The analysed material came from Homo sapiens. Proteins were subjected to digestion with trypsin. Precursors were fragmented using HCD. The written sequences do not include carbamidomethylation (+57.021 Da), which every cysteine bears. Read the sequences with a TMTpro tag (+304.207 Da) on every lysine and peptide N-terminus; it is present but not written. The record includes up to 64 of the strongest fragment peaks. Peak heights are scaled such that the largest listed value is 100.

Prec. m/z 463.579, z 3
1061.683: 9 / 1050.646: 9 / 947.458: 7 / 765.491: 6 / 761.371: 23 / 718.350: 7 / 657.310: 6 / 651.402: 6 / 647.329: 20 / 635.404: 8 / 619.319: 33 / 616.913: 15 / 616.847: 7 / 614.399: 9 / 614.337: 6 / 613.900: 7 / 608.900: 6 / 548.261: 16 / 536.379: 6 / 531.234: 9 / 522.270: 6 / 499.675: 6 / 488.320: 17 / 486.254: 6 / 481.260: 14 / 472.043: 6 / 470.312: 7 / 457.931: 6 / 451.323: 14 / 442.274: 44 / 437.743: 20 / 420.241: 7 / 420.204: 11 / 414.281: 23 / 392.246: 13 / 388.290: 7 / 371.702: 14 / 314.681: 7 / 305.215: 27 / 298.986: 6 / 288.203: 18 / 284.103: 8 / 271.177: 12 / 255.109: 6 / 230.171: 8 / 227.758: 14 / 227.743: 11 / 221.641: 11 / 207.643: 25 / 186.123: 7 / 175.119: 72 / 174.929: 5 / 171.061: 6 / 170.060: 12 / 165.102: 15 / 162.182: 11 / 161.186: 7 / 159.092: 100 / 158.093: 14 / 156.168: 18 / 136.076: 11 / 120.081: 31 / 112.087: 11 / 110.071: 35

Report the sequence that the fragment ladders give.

Precursor record: m/z 463.579 | charge 3+ | neutral mass 1387.715 Da.

The y series is read from the C-terminus and starts from water plus a proton (19.018):
y1 175.119: +156.101 = R
y3 420.204: +245.085 = a mass that would fit M + N
y4 548.261: +128.057 = Q
y5 647.329: +99.068 = V
y6 761.371: +114.042 = N
y7 947.458: +186.087 = W
Going from the last y ion to the whole peptide (MH+): 441.26 = H with the terminal +304.21

So far the sequence reads HWNVQ{245.085}R, with masses in place of the unread parts.

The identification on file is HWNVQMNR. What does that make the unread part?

MN weighs 245.083, for the gap of 245.085.
Peptide mass: 1387.710 Da (calculated).

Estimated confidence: almost certain
Annotated peaks: 110.07 = Imm-H; 112.09 = Imm-R-17; 158.09 = y1-17; 159.09 = Imm-W; 175.12 = y1; 221.64 = b1^2; 305.22 = intact tag; 314.68 = b2^2; 371.70 = b3^2; 414.28 = a1; 420.20 = y3; 442.27 = b1; 531.23 = y4-17; 548.26 = y4; 647.33 = y5; 761.37 = y6; 947.46 = y7